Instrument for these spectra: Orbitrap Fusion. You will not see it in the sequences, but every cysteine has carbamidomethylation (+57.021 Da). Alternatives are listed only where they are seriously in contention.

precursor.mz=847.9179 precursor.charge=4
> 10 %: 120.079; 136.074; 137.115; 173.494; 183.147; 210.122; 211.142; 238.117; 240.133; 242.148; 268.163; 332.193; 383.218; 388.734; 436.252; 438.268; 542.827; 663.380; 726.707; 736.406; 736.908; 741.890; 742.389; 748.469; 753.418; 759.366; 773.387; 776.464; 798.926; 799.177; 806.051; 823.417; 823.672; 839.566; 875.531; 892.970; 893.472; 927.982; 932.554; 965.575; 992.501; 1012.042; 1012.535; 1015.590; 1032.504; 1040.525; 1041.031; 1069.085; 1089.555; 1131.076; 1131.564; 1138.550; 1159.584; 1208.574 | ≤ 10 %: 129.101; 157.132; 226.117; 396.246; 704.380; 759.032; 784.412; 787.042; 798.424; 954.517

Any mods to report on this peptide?
Yes, a heavy SILAC label on R1, phosphorylation on T11, phosphorylation on S15, a heavy SILAC label on R20 and a heavy SILAC label on R31.

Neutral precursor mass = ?
Multiplying (m/z − 1.00728) by 4 gives a neutral mass of 3387.642 Da.

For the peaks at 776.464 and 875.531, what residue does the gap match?
A difference of 99.067 is observed; it matches valine (V), residue mass 99.068.

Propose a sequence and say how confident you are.
R[+10.0083]ASLPAGLVGT[+79.9663]PPES[+79.9663]PSEPR[+10.0083]EDVLGFLPGPR[+10.0083], 0.98

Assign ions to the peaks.
436.252 = y4, 753.418 = y7, 965.575 = y9, 736.908 = y13 2+, 893.472 = y16 2+, 1138.550 = y20 2+, 759.366 = y20 3+, 438.268 = b4, 268.163 = b5 2+, 663.380 = b7, 332.193 = b7 2+, 776.464 = b8, 388.734 = b8 2+, 875.531 = b9, 932.554 = b10, 736.406 = y7-NH3, 927.982 = y17-H3PO4 2+, 992.501 = y18-H3PO4 2+, 1041.031 = y19-H3PO4 2+, 1089.555 = y20-H3PO4 2+, 1208.574 = y22-H3PO4 2+, 1015.590 = b11-H3PO4, 748.469 = a8, 823.417 = p-H3PO4 4+, 183.147 = LP-CO internal, 211.142 = LP internal, 226.117 = PAG internal, 242.148 = AGL internal, 120.079 = F immonium, 823.672 = p-H3PO4 4+ isotope

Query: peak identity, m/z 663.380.
Peak at m/z 663.380, assigned b7: the first 7 residues (RASLPAG), charge 1+.

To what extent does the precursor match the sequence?
The m/z should be 847.9175 in theory, so the error is +0.5 ppm.

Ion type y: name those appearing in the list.
y4, y7, y9, y13, y16 and y20.